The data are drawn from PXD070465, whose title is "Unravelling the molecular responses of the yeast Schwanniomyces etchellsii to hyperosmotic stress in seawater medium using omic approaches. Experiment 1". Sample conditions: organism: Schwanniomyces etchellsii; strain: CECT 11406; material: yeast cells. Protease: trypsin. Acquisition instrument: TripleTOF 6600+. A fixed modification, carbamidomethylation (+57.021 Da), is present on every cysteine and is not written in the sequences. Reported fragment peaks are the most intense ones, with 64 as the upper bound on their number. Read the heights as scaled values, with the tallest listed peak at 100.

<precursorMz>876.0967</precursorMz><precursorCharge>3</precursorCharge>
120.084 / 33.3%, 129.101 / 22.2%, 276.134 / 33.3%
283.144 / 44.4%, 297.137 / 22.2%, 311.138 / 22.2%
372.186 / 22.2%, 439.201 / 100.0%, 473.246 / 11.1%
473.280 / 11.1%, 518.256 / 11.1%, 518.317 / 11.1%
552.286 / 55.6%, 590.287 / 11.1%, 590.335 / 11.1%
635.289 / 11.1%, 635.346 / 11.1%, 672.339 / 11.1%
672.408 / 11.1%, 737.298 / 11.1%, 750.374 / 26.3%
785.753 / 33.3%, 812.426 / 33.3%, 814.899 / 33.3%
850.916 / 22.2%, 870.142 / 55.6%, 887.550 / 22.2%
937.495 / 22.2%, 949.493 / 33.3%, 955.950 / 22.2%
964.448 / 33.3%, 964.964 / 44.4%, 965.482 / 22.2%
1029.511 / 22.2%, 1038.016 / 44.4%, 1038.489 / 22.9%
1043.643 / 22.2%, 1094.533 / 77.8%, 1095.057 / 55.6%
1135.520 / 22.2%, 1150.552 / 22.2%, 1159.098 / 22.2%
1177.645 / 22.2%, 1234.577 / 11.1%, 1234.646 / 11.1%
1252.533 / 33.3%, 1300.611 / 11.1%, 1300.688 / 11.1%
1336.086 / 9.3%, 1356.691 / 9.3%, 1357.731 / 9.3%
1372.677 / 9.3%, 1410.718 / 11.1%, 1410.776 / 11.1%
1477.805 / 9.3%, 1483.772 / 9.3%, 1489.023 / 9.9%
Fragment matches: 812.426 [y7] | 949.493 [y8 +H] | 1234.646 [y11 +VAD] | 750.374 [y13++ +QH] | 814.899 [y14++ +E] | 1038.016 [y18++] | 1094.533 [y19++ +L] | 311.138 [b2 +YF] | 439.201 [b3 +Q] | 552.286 [b4 +L] | 955.950 [y17-NH3++] | 1029.511 [y18-NH3++] | 283.144 [a2] | 120.084 [imm. F]
Possible identities: {"YFQLFEVAEQHVADHFVAQYGK": "90%"}
Mods: none
Chemical formula: C124H172N30O34
Calculated mass: 2625.2652 Da
Intensity explained: 41%
Bond coverage: 8 of 21